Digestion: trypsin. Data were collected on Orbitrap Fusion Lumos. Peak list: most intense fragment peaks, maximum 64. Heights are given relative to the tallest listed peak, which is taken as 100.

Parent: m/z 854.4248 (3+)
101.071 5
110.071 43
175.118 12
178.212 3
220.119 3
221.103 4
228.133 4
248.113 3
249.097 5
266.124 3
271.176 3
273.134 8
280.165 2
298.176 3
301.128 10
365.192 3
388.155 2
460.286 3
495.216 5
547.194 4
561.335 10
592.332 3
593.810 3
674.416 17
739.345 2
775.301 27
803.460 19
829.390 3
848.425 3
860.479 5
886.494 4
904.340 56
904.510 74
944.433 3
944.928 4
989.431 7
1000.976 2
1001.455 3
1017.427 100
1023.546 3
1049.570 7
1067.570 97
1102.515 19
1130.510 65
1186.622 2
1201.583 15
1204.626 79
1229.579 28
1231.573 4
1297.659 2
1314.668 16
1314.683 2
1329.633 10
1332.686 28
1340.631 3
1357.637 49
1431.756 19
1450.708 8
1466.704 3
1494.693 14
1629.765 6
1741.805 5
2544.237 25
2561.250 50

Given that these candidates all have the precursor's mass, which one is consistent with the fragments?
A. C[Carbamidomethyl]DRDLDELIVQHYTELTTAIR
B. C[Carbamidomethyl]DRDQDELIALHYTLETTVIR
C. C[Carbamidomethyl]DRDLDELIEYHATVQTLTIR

Option A.

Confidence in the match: 99%
Peak labels: 175.12 = y1, 460.29 = y4, 561.34 = y5, 674.42 = y6, 803.46 = y7, 904.51 = y8, 1067.57 = y9, 1204.63 = y10, 1332.69 = y11, 1431.76 = y12, 547.19 = b4, 775.30 = b6, 388.16 = b6 2+, 904.34 = b7, 1017.43 = b8, 1130.51 = b9, 1229.58 = b10, 1357.64 = b11, 1494.69 = b12, 829.39 = b13 2+, 944.43 = b15 2+, 1000.98 = b16 2+, 271.18 = y2-NH3, 886.49 = y8-H2O, 1049.57 = y9-H2O, 1186.62 = y10-H2O, 593.81 = y10-H2O 2+, 1314.68 = y11-H2O, 739.35 = b12-NH3 2+, 989.43 = a8, 1102.52 = a9, 1201.58 = a10, 1466.70 = a12, 848.43 = precursor-H2O 3+, 2561.25 = precursor, 228.13 = internal VQ, 266.12 = internal QH, 273.13 = internal HY-CO, 301.13 = internal HY, 365.19 = internal VQH, 101.07 = immonium Q, 110.07 = immonium H, 944.93 = b15 2+ isotope